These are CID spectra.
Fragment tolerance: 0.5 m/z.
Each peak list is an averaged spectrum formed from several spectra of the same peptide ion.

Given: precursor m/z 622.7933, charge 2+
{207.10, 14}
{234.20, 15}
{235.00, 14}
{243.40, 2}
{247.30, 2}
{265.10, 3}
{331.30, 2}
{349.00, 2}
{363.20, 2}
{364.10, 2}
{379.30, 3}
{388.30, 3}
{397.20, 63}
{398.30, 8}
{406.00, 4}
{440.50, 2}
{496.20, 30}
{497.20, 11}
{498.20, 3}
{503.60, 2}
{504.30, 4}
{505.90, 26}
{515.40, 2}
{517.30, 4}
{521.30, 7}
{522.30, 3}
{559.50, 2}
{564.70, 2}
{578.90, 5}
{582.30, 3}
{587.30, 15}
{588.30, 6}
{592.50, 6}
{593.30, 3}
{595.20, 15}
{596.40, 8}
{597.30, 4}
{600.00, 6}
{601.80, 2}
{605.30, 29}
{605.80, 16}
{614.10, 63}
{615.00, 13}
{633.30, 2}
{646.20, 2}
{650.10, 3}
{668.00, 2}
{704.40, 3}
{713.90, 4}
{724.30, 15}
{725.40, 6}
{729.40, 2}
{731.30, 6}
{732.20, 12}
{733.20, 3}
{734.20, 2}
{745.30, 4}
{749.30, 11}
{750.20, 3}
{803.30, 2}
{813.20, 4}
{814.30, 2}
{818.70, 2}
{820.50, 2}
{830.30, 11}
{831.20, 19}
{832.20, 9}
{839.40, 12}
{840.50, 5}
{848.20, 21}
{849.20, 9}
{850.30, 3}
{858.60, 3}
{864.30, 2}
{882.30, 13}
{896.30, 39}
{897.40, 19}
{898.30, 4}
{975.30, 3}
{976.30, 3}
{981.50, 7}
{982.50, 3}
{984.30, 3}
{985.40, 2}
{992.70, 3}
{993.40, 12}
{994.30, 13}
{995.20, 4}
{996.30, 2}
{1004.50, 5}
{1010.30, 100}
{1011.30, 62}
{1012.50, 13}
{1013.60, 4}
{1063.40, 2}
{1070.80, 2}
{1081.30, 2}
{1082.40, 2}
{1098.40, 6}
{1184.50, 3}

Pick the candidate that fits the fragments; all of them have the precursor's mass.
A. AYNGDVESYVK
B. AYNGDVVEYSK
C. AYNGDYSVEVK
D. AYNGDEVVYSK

Option: D; peptide: AYNGDEVVYSK. b and y ions matched: 13 for A, 15 for B, 11 for C and 18 for D.

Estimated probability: 0.99
Fragment ions: 1010.30: y9 | 397.20: y3 | 614.10: p-H2O²⁺ | 896.30: y8 | 496.20: y4 | 505.90: y9²⁺ | 848.20: b8 | 831.20: b8-NH3 | 897.40: y8 iso1 | 587.30: y10²⁺ | 724.30: y6 | 234.20: y2 | 595.20: y5 | 235.00: b2 | 207.10: a2 | 994.30: b9-NH3 | 839.40: y7 | 993.40: y9-NH3 or b9-H2O | 732.20: b7-NH3 | 830.30: b8-H2O | 497.20: y4 iso1 | 749.30: b7 | 849.20: b8 iso1 | 832.20: b8-NH3 iso1 | 398.30: y3 iso1 | 1098.40: b10 | 725.40: y6 iso1 | 731.30: b7-H2O | 840.50: y7 iso1 | 995.20: b9-NH3 iso1 | 406.00: b4 | 733.20: b7-NH3 iso1 | 650.10: b6 | 750.20: b7 iso1 | 349.00: b3